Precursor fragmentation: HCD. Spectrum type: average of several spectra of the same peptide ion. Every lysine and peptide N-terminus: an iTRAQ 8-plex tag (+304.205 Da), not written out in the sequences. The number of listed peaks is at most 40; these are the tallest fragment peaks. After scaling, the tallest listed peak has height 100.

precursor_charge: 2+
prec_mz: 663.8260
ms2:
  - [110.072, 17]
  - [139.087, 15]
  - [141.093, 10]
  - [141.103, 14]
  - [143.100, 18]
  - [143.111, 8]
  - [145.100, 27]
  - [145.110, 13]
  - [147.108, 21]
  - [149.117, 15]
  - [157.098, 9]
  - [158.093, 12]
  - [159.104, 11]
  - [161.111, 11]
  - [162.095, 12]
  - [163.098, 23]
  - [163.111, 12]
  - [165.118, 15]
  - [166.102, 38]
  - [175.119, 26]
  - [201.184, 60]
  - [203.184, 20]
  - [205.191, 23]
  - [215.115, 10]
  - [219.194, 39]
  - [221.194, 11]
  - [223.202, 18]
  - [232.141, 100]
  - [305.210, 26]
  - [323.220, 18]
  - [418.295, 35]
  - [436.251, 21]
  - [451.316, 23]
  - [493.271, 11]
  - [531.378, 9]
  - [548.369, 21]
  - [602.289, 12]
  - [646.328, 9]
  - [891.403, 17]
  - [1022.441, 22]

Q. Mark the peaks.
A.
| m/z | ion |
|---|---|
| 232.141 | y_2+ |
| 175.119 | y_1+ |
| 305.210 | cleaved tag |
| 436.251 | b_1+ |
| 891.403 | y_9+ |
| 158.093 | y_1-NH3+ |
| 602.289 | y_6+ |
| 493.271 | b_2+ |
| 215.115 | y_2-NH3+ |

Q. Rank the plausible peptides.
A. MGMTPTGN[Deamidated]GR
How sure: high, 99%

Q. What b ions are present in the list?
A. b1 and b2.

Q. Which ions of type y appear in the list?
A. y1, y2, y6 and y9.

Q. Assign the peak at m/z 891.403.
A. The ion y_9+ gives the peak at m/z 891.403; it corresponds to the last 9 residues (GMTPTGNGR), charge 1+.

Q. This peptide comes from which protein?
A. Metalloprotease TldD (tldD, P0AGG8), residues 342 to 351.